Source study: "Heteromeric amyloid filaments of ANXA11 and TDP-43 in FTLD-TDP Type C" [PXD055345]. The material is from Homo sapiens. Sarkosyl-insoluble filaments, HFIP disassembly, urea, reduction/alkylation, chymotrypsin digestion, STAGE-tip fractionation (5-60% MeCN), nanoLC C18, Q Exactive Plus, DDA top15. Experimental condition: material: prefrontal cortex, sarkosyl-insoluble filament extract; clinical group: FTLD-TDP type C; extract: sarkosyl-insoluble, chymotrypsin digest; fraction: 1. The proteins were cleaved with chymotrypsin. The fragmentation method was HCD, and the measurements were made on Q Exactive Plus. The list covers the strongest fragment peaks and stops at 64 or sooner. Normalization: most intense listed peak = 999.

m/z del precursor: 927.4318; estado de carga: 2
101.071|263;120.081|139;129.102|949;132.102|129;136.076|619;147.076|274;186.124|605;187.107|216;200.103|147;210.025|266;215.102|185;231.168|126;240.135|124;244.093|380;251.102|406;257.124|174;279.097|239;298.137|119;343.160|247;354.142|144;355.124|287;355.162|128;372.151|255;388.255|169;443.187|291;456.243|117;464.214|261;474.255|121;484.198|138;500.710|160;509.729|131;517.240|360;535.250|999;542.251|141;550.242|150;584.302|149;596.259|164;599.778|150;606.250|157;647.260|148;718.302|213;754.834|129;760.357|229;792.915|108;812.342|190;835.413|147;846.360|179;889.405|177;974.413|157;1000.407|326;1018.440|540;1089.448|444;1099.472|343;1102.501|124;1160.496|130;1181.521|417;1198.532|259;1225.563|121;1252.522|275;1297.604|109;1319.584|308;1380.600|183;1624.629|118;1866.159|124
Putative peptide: DYGKAPGAEEYAQQDVL
Confidence: secure, 99%
Not ruled out: -
PTMs: none
Share of listed intensity explained: 43%
Protein match: 2',3'-cyclic-nucleotide 3'-phosphodiesterase (CNP, P09543)
Taxon: Homo sapiens
Neutral mass: 1852.849 Da
Termini: one end was not made by the enzyme
Stretches of unproven order: D1-Y2, G3-K4, P6-A8, A12-Q13
Annotated peaks: 132.102 -> y1, 231.168 -> y2, 474.255 -> y4, 279.097 -> b2, 464.214 -> b4, 535.250 -> b5, 760.357 -> b8, 889.405 -> b9, 1018.440 -> b10, 509.729 -> b10++, 1181.521 -> b11, 1380.600 -> b13, 754.834 -> b14++, 812.342 -> b15++, 456.243 -> y4-H2O, 584.302 -> y5-H2O, 517.240 -> b5-H2O, 251.102 -> a2, 343.160 -> int QDV, 355.162 -> int PGAE, 372.151 -> int QQD, 443.187 -> int AQQD, 101.071 -> immonium Q, 136.076 -> immonium Y